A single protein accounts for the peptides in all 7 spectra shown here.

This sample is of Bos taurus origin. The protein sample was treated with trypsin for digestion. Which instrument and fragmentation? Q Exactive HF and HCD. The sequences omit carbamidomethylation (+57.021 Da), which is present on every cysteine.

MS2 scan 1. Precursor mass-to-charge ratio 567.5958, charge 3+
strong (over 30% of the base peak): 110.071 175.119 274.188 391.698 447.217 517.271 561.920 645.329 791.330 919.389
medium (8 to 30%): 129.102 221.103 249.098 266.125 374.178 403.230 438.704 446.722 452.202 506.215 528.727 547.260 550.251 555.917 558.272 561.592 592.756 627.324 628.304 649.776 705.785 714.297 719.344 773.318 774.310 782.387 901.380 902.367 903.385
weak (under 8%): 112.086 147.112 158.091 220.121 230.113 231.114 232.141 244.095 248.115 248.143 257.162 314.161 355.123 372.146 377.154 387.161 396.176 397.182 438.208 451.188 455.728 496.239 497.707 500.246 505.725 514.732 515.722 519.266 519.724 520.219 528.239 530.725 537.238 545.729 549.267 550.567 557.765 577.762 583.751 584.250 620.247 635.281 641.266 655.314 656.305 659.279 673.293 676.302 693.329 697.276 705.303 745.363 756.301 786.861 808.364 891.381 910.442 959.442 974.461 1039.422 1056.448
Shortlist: {"QFRDEDQHQNEVR": "confident"}
Labelled peaks: 175.119: y1+; 274.188: y2+; 403.230: y3+; 517.271: y4+; 645.329: y5+; 782.387: y6+; 391.698: y6++; 910.442: y7+; 455.728: y7++; 577.762: y9++; 635.281: y10++; 786.861: y12++; 547.260: b4+; 676.302: b5+; 791.330: b6+; 919.389: b7+; 1056.448: b8+; 528.727: b8++; 592.756: b9++; 649.776: b10++; 714.297: b11++; 158.091: y1-NH3+; 257.162: y2-NH3+; 500.246: y4-NH3+; 627.324: y5-H2O+; 628.304: y5-NH3+; 314.161: y5-H2O++; 446.722: y7-H2O++; 447.217: y7-NH3++; 659.279: b5-NH3+; 773.318: b6-H2O+; 774.310: b6-NH3+; 387.161: b6-H2O++; 901.380: b7-H2O+; 902.367: b7-NH3+; 451.188: b7-H2O++; 1039.422: b8-NH3+; 519.724: b8-H2O++; 520.219: b8-NH3++; 583.751: b9-H2O++; 641.266: b10-NH3++; 705.785: b11-NH3++; 519.266: a4+; 561.592: precursor-H2O+++; 561.920: precursor-NH3+++; 266.125: QH internal; 110.071: imm. H; 112.086: imm. R-NH3; 584.250: b9-H2O++ 13C

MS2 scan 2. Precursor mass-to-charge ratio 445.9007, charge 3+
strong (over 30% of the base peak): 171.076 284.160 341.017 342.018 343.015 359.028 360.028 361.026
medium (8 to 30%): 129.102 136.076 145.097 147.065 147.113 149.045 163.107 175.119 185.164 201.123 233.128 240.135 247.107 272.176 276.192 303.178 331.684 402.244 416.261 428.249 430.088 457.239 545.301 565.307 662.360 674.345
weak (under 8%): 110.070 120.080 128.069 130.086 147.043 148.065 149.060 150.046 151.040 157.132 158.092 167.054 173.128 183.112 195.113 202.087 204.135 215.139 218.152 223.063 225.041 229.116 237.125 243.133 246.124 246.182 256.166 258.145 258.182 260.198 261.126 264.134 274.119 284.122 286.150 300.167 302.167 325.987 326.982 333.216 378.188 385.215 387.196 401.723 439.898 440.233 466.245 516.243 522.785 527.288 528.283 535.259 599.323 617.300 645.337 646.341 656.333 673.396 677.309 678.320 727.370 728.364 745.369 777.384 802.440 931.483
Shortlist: {"QYLEKEELQR": "confident"}
Labelled peaks: 175.119: y1+; 303.178: y2+; 416.261: y3+; 545.301: y4+; 674.345: y5+; 802.440: y6+; 401.723: y6++; 931.483: y7+; 466.245: y7++; 522.785: y8++; 158.092: y1-NH3+; 286.150: y2-NH3+; 527.288: y4-H2O+; 656.333: y5-H2O+; 457.239: y7-H2O++; 274.119: b2-H2O+; 516.243: b4-H2O+; 264.134: a2+; 439.898: precursor-H2O+++; 136.076: imm. Y; 440.233: precursor-H2O+++ 13C

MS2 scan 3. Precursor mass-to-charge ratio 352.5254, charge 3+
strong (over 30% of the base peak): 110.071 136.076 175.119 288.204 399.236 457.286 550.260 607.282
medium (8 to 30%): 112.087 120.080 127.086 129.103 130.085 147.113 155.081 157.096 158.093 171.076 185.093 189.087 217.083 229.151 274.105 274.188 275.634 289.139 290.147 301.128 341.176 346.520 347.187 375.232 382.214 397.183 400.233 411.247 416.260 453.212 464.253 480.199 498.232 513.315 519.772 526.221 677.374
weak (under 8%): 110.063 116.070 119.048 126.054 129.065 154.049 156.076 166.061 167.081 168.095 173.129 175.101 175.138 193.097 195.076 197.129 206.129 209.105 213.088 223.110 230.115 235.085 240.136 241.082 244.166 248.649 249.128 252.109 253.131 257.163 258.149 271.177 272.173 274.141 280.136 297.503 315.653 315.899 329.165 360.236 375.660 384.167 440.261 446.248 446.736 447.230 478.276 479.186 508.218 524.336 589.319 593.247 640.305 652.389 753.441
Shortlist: {"QEREPQLR": "confident"}
Labelled peaks: 175.119: y1+; 288.204: y2+; 416.260: y3+; 513.315: y4+; 257.163: y4++; 464.253: y7++; 640.305: b5+; 158.093: y1-NH3+; 271.177: y2-NH3+; 399.236: y3-NH3+; 248.649: y4-NH3++; 241.082: b2-NH3+; 397.183: b3-NH3+; 526.221: b4-NH3+; 230.115: a2+; 346.520: precursor-H2O+++; 112.087: imm. R-NH3

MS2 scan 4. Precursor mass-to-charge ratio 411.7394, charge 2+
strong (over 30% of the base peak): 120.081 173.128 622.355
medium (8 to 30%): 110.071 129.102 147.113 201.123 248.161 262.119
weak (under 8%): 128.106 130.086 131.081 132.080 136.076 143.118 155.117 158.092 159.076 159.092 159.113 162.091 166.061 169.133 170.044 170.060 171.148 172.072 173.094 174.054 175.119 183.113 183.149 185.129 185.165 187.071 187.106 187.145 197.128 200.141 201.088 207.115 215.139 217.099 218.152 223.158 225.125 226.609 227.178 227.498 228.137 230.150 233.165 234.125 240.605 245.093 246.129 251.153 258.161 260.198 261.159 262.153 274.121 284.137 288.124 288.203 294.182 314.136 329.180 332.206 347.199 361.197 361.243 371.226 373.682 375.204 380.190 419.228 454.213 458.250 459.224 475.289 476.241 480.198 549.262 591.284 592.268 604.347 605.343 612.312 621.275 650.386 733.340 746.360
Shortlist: {"SIFNITK": "probable"}
Labelled peaks: 147.113: y1+; 248.161: y2+; 361.243: y3+; 475.289: y4+; 622.355: y5+; 201.123: b2+; 129.102: y1-H2O+; 130.086: y1-NH3+; 230.150: y2-H2O+; 604.347: y5-H2O+; 183.113: b2-H2O+; 173.128: a2+; 187.145: IT-CO internal; 197.128: IT-H2O internal; 200.141: NI-CO internal; 215.139: IT internal; 228.137: NI internal; 233.165: IF-CO internal; 234.125: FN-CO internal; 261.159: IF internal; 262.119: FN internal; 329.180: NIT internal; 375.204: IFN internal; 120.081: imm. F

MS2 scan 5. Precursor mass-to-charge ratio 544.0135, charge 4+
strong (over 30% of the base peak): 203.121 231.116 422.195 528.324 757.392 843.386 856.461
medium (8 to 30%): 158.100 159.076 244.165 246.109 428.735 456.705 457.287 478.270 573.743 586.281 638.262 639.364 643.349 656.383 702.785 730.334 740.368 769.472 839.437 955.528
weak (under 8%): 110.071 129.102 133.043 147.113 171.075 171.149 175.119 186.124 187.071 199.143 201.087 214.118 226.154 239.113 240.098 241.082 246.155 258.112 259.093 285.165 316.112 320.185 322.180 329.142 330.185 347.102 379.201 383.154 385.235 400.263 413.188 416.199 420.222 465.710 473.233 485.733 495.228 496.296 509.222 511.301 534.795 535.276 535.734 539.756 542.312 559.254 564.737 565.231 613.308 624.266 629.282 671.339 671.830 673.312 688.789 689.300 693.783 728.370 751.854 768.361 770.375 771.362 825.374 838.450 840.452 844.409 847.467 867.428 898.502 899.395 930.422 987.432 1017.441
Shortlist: {"RKQEECGEEEELQQRPK": "confident"}
Labelled peaks: 147.113: y1+; 244.165: y2+; 400.263: y3+; 528.324: y4+; 656.383: y5+; 769.472: y6+; 385.235: y6++; 898.502: y7+; 671.830: y11++; 751.854: y12++; 542.312: b4+; 671.339: b5+; 416.199: b6++; 1017.441: b8+; 509.222: b8++; 573.743: b9++; 638.262: b10++; 702.785: b11++; 129.102: y1-H2O+; 226.154: y2-H2O+; 511.301: y4-NH3+; 639.364: y5-NH3+; 320.185: y5-NH3++; 564.737: b9-H2O++; 565.231: b9-NH3++; 693.783: b11-H2O++; 643.349: a5+; 539.756: precursor-NH3++++; 133.043: imm. C(cam)

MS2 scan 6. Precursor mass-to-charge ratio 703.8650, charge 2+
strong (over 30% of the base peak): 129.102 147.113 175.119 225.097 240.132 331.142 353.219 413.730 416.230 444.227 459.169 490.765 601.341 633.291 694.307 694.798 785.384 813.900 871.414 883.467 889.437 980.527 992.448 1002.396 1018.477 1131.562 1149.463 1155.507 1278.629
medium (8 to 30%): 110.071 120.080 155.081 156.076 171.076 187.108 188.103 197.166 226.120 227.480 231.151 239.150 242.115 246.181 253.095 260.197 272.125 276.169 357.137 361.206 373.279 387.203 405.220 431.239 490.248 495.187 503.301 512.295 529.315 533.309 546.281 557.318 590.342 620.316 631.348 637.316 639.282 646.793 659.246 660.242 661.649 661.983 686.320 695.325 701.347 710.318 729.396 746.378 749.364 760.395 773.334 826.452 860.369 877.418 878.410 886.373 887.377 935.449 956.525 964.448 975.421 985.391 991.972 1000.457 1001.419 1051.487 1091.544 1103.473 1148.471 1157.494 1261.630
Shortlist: {"KFLEEEQSLQR": "confident"}
Labelled peaks: 175.119: y1+; 631.348: y5+; 760.395: y6+; 889.437: y7+; 1018.477: y8+; 1131.562: y9+; 1278.629: y10+; 276.169: b2+; 120.080: imm. F

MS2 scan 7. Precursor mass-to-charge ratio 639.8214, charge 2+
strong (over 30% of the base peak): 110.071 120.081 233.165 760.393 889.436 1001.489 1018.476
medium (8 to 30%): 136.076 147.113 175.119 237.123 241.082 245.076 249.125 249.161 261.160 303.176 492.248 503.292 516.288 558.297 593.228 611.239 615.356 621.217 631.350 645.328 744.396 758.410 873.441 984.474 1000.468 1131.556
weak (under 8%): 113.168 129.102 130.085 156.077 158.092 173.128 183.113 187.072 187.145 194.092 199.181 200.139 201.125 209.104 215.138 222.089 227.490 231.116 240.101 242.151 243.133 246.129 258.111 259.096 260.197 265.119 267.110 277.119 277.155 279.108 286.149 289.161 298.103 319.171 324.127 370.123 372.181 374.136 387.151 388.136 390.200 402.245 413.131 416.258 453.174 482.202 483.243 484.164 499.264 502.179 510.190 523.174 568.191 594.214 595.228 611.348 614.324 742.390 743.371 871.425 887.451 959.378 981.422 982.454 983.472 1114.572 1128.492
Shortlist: {"FLEEEQSLQR": "confident"}
Labelled peaks: 175.119: y1+; 303.176: y2+; 416.258: y3+; 503.292: y4+; 631.350: y5+; 760.393: y6+; 889.436: y7+; 1018.476: y8+; 1131.556: y9+; 261.160: b2+; 390.200: b3+; 158.092: y1-NH3+; 286.149: y2-NH3+; 614.324: y5-NH3+; 742.390: y6-H2O+; 743.371: y6-NH3+; 372.181: y6-NH3++; 871.425: y7-H2O+; 1000.468: y8-H2O+; 233.165: a2+; 215.138: LE-CO internal; 242.151: LQ internal; 243.133: LE internal; 370.123: EEE-H2O internal; 387.151: EEQ internal; 388.136: EEE internal; 120.081: imm. F
Likely also present: EFDELSPSAQR, charge 2, m/z 639.80; its peaks: 277.119: b2+; 558.297: y5+; 645.328: y6+; 758.410: y7+; 887.451: y8+

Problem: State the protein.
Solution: Trichohyalin (TCHH, A0A3Q1LZM5).

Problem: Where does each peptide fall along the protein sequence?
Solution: SIFNITK (7-13), RKQEECGEEEELQQRPK (160-176), QYLEKEELQR (423-432), QFRDEDQHQNEVR (634-646), QEREPQLR (926-933), KFLEEEQSLQR (1259-1269), FLEEEQSLQR (1260-1269).

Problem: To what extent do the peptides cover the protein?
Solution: Together they cover 66 out of 1414 residues (5%).